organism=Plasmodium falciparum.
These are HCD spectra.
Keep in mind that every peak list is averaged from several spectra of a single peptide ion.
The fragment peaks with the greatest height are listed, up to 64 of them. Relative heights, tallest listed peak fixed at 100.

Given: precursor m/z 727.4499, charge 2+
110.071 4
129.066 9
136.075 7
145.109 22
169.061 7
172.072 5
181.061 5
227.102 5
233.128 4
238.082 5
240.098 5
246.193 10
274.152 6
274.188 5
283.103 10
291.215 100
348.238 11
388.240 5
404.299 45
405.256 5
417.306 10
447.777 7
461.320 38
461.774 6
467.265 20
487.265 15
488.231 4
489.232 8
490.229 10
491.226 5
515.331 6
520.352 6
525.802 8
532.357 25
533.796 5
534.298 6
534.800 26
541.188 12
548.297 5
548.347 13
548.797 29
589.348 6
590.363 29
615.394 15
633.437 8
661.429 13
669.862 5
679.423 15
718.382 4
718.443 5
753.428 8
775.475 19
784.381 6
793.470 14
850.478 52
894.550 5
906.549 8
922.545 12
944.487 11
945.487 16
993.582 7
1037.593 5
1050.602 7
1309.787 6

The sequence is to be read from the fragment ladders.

For the precursor at m/z 727.4499 in charge state 2+, the neutral mass is 1452.885 Da.

Beginning at water plus a proton (19.018), read the y ions from the C-terminus:
y1 291.215: +272.197 = K(+144.10)
y2 404.299: +113.084 = L/I
y3 461.320: +57.021 = G
y4 532.357: +71.037 = A
y5 679.423: +147.066 = F
y6 793.470: +114.047 = N
y7 906.549: +113.079 = L/I
y8 1037.593: +131.044 = M
From: last y ion; to: whole peptide (MH+); difference: 416.30 = K(+144.10) with the terminal +144.10

The b-ion series, read from the N-terminus, with a start of 1.007 (one proton):
b1 417.306: +416.299 = K(+144.10) with the terminal +144.10
b2 548.347: +131.041 = M
b3 661.429: +113.082 = L/I
b4 775.475: +114.046 = N
b5 922.545: +147.070 = F
b6 993.582: +71.037 = A
b7 1050.602: +57.020 = G
Step from the last b ion to MH+ less water: 385.28 = a mass that would fit K(+144.10) + L/I

Assigned peptide (+144.10)-K(+144.10)MLNFAGIK(+144.10), theoretical mass 1452.885 Da. These steps cannot tell L from I.

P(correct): 99%
Annotation:
mz,ion
129.07,int AG
145.11,cleaved tag
274.19,y1-17
291.22,y1
388.24,b4^2+
404.30,y2
417.31,b1
461.32,y3
461.77,b5^2+
515.33,y4-17
520.35,a2
525.80,b7^2+
532.36,y4
548.35,b2
633.44,a3
661.43,b3
679.42,y5
718.44,precursor-18^2+
775.48,b4
793.47,y6
894.55,a5
906.55,y7
922.55,b5
993.58,b6
1037.59,y8
1050.60,b7